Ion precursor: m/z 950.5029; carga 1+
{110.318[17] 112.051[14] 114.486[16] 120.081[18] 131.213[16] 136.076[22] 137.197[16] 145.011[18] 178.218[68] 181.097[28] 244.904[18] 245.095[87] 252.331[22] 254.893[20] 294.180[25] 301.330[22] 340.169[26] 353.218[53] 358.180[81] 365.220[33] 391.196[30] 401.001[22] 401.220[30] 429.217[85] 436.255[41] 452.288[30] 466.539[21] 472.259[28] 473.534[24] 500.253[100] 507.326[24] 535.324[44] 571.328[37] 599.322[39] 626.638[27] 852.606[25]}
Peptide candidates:
1. M(ox)PLAAVGYL (prob. 99%)
Modified residues: oxidation on M1; Monoisotopic mass: 949.4943 Da; Precursor error: +1.4 ppm; Explained intensity: 65%; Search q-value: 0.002; From protein: Angio-associated migratory cell protein (AAMP, Q13685); Organism: Homo sapiens; Precursor neutral mass: 949.496 Da
Annotation:
- b5, 500.253
- b2, 245.095
- b4, 429.217
- b3, 358.180
- int. PLAA, 353.218
- b6-64, 535.324
- b5-64, 436.255
- b6, 599.322
- a6, 571.328
- b4-64, 365.220
- int. AVGY, 391.196
- a4, 401.220
- int. PLAAV, 452.288
- a5, 472.259
- b2-64, 181.097
- b3-64, 294.180
- immonium Y, 136.076

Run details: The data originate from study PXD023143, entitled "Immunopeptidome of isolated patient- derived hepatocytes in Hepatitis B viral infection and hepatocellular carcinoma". Source species: Homo sapiens. Measurement was carried out with no protease digestion. The spectra come from Orbitrap Fusion Lumos, and fragmentation was by HCD.